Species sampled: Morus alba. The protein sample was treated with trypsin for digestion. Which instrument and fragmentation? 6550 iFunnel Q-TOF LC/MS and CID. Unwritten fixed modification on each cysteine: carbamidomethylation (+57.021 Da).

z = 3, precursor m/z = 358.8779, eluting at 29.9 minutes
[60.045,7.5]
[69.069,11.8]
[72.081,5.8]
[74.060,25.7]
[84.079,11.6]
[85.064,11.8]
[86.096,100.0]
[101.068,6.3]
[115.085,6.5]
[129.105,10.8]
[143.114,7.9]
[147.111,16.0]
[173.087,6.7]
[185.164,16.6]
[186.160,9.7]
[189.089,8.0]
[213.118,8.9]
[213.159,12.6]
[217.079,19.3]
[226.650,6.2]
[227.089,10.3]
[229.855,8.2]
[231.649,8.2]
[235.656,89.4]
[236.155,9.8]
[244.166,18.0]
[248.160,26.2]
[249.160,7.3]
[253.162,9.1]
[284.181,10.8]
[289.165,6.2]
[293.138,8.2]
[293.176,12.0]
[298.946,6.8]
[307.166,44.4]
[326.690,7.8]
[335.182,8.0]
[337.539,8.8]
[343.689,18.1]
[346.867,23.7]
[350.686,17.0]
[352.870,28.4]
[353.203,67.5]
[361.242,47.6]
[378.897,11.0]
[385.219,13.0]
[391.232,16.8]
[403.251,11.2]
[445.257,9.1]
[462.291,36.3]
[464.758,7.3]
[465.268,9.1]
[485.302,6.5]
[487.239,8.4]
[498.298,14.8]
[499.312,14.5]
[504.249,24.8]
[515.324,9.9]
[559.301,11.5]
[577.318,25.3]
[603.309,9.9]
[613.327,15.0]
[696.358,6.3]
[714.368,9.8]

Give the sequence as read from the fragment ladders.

Precursor record: m/z 358.8779 | charge 3+ | neutral mass 1073.612 Da.

For the y series, read from the C-terminus and start from water plus a proton (19.018):
y1 147.111: +128.093 = K
y2 248.160: +101.049 = T
y3 361.242: +113.082 = L/I
y4 462.291: +101.049 = T
y5 577.318: +115.027 = D
What is left from the last y ion to MH+: 497.30 = a gap of unknown composition

In the b series, reading runs from the N-terminus and begins at a proton (1.007):
b ion 385.219: +384.212 = a gap of unknown composition
b ion 498.298: +113.079 = L/I
b ion 613.327: +115.029 = D
b ion 714.368: +101.041 = T
From the last b ion to the whole peptide (MH+ - H2O): 342.24 = a gap of unknown composition

Putting the steps together: [384.212]LDTLTK. This is not a full sequence. I and L are not distinguished.

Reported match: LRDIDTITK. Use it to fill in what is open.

The gap of 384.212 is LRD, calculated 384.212.
Total: 1073.608 Da calculated, 1073.612 Da from the precursor.

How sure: 0.99
Annotation: 74.060: y1++ | 86.096: imm L/I | 147.111: y1+ | 217.079: internal-DT | 231.649: y4++ | 248.160: y2+ | 253.162: b2-NH3+ | 289.165: y5++ | 307.166: b5++ | 352.870: prec-H2O+++ | 353.203: prec-NH3+++ | 361.242: y3+ | 385.219: b3+ | 445.257: y4-NH3+ | 462.291: y4+ | 464.758: b8++ | 498.298: b4+ | 559.301: y5-H2O+ | 577.318: y5+ | 613.327: b5+ | 696.358: b6-H2O+ | 714.368: b6+